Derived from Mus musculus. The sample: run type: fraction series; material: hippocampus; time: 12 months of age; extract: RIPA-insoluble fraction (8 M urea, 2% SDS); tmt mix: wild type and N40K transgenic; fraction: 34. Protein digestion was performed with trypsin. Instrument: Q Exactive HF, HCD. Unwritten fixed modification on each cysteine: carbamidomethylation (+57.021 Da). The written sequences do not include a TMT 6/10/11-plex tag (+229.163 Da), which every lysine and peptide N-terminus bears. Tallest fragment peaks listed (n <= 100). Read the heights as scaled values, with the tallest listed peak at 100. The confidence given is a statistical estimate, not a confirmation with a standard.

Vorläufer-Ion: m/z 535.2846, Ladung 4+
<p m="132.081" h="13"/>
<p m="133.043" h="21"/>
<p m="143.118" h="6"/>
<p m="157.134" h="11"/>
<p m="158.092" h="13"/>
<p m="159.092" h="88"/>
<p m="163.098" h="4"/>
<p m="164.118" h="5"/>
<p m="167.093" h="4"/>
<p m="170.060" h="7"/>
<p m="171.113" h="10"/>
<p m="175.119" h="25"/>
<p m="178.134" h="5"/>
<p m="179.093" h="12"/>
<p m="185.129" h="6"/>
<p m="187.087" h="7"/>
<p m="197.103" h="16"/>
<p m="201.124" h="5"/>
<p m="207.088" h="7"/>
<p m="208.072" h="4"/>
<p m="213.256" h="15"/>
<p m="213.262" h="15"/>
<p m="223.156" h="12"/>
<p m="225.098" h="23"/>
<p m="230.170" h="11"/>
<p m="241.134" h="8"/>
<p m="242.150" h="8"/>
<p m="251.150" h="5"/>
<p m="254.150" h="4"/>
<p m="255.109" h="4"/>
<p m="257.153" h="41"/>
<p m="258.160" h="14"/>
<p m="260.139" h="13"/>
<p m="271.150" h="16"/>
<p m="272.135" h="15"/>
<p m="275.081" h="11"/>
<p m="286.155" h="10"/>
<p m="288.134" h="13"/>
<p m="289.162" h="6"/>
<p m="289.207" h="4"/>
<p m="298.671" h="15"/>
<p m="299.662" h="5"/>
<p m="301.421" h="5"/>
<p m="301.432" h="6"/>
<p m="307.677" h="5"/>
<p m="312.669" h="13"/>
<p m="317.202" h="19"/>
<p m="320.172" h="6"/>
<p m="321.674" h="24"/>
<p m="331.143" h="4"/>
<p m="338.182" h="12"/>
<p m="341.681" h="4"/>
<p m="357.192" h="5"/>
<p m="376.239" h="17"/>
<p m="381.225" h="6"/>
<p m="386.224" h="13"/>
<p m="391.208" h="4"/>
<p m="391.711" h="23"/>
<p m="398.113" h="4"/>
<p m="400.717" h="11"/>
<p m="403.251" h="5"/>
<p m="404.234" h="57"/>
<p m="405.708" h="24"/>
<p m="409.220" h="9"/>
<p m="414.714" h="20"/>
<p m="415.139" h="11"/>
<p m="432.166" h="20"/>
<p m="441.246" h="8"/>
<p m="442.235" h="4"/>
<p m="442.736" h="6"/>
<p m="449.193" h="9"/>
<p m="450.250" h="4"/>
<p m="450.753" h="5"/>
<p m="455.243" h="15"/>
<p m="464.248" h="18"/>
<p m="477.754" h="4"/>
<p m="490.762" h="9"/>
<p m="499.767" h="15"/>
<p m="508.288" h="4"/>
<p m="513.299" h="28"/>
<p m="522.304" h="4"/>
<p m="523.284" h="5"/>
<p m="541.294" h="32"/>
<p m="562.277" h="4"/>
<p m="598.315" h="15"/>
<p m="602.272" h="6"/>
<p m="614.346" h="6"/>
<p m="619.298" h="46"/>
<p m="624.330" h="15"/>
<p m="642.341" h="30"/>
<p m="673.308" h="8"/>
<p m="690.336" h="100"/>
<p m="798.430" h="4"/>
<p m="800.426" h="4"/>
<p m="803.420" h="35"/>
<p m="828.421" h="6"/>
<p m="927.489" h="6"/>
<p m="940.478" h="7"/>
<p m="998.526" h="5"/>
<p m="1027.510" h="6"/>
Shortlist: {"SSHTWVALSHIAGLCNR": "confident"}
Mods: only the fixed ones
Precursor error: +1.8 ppm
Peak labels:
- 133.043: immonium C(cam)
- 143.118: internal-VA-CO
- 157.134: internal-AL-CO
- 158.092: y1-NH3
- 159.092: immonium W
- 171.113: internal-VA
- 175.119: y1
- 185.129: internal-AL
- 201.124: internal-LS
- 223.156: internal-HI-CO
- 225.098: y3 2+
- 230.170: whole tag
- 242.150: internal-IAG
- 251.150: internal-HI
- 258.160: internal-WV-CO
- 260.139: internal-TW-CO
- 271.150: b3 2+
- 272.135: y2-NH3
- 275.081: internal-CN
- 286.155: internal-WV
- 288.134: internal-TW
- 289.162: y2
- 289.207: a1
- 312.669: b4-H2O 2+
- 317.202: b1
- 320.172: internal-LSH-H2O
- 321.674: b4 2+
- 331.143: internal-GLC
- 338.182: internal-LSH
- 357.192: internal-WVA
- 376.239: a2
- 386.224: b2-H2O
- 404.234: b2
- 405.708: b5-H2O 2+
- 409.220: internal-ALSH
- 414.714: b5 2+
- 432.166: y3-NH3
- 449.193: y3
- 455.243: b6-H2O 2+
- 464.248: b6 2+
- 490.762: b7-H2O 2+
- 499.767: b7 2+
- 513.299: a3
- 523.284: b3-H2O
- 541.294: b3
- 562.277: y4
- 602.272: y5-NH3
- 614.346: a4
- 619.298: y5
- 624.330: b4-H2O
- 642.341: b4
- 673.308: y6-NH3
- 690.336: y6
- 800.426: a5
- 803.420: y7
- 828.421: b5
- 927.489: b6
- 940.478: y8
- 998.526: b7
- 1027.510: y9